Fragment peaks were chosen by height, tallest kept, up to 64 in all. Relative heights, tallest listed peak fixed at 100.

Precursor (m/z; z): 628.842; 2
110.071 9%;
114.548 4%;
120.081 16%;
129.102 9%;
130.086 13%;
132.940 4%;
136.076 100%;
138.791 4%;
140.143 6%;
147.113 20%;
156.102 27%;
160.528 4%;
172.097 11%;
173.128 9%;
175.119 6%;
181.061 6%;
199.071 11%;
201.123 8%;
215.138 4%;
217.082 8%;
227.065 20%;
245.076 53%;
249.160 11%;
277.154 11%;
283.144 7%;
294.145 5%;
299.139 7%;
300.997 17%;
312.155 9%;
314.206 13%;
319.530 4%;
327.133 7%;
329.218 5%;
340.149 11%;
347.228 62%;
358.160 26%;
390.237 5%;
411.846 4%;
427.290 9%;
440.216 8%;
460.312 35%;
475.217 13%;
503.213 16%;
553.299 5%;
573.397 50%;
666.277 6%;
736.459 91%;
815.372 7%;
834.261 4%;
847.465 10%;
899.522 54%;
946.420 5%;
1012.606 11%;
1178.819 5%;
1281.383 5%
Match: EDLYYLIK[Lactyl]K
Reliability: strong
Chemical formula: C60H93N11O18; Calculated mass: 1255.6700 Da; Order not shown by the fragments: E1-D2
Labelled peaks:
129.102 → y1-H2O
130.086 → y1-NH3
136.076 → imm(Y)
147.113 → y1
217.082 → a2
227.065 → b2-H2O
245.076 → b2
249.160 → internal LY-CO
277.154 → internal LY
299.139 → internal YY-CO
314.206 → internal IK[Lactyl]
327.133 → internal YY
329.218 → y2-H2O
340.149 → b3-H2O
347.228 → y2
358.160 → b3
390.237 → internal YLI
427.290 → internal LIK[Lactyl]
440.216 → internal LYY
460.312 → y3
503.213 → b4-H2O
553.299 → internal LYYL
573.397 → y4
666.277 → b5-H2O
736.459 → y5
899.522 → y6
1012.606 → y7

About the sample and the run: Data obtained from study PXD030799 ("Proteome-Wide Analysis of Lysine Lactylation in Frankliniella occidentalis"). The sample derives from Frankliniella sp. BIOUG14947-G11. The protease used was trypsin. Data were collected with HCD fragmentation on Q Exactive HF.